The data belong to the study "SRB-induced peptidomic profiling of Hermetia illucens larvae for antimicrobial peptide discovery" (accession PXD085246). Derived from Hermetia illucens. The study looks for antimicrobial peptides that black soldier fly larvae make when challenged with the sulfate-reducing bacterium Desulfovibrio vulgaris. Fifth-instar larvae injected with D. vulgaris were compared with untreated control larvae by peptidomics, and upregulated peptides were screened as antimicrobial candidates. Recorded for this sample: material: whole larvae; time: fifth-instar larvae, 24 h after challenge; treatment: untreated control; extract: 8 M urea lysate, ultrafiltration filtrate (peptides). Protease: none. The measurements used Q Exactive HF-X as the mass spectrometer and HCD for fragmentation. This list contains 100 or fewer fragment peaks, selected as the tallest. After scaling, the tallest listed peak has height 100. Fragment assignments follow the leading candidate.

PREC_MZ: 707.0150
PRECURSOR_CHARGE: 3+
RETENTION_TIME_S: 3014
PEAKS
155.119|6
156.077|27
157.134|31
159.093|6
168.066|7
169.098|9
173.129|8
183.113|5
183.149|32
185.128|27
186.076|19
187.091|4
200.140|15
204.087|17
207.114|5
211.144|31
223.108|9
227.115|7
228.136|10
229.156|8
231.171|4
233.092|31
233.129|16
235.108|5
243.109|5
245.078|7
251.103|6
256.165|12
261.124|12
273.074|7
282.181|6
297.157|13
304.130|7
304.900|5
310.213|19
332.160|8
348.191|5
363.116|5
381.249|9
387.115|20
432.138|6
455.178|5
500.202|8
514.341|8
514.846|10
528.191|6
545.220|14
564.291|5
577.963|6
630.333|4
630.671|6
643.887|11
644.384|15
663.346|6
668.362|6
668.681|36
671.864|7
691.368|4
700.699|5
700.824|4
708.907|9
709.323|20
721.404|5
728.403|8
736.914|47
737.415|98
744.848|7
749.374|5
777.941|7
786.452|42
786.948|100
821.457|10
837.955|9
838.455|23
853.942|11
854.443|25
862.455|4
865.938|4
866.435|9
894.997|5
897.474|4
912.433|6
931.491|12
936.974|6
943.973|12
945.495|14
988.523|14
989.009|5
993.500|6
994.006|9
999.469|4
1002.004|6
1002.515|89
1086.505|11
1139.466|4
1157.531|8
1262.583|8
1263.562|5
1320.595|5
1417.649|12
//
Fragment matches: y_1 (156.077), a_2 (223.108), y_2 (227.115), b_2-H2O (233.092), b_2 (251.103), b_3-H2O (304.130), y_5 (564.291), y_13-NH3²⁺ (700.824), y_13²⁺ (709.323), y_14²⁺ (744.848), y_7 (749.374), y_8 (912.433), y_9 (999.469), y_10 (1086.505), y_11 (1157.531), y_12 (1320.595), y_13 (1417.649)
Proposed peptide: YSAPIVAPYASSYNAHSIAH
Conf.: fairly high, 90%
PTMs: none; Molecular formula: C97H139N25O29; Calculated monoisotopic mass: 2118.0171 Da; Precursor error: +2.9 ppm; Source protein: Uncharacterized protein (HERILL_LOCUS5706, A0A7R8ULI3); Position in protein: 40-59; Organism: Hermetia illucens; Order not fixed by the main ion series: Y1-S2, A3-V6, N14-A15, H16-I18